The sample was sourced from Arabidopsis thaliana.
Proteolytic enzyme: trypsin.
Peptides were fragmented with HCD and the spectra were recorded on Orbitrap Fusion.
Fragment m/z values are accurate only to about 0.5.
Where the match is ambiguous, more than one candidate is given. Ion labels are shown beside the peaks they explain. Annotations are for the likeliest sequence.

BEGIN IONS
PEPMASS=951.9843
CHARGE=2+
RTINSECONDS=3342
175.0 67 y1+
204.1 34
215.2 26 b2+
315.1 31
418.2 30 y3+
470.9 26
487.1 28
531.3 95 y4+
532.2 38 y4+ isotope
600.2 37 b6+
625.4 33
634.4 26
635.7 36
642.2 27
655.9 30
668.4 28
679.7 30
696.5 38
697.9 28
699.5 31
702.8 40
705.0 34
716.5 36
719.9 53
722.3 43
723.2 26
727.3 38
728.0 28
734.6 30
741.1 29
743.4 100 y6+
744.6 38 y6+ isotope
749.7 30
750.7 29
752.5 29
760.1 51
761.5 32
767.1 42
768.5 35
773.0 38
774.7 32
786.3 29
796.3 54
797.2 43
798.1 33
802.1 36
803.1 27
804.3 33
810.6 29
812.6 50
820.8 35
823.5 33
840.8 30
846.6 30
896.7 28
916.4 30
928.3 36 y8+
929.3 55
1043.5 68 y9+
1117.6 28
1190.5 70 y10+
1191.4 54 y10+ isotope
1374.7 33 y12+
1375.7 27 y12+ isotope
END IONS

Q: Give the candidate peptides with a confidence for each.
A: {"ITGEQALFDGQPDLKDR": "99%"}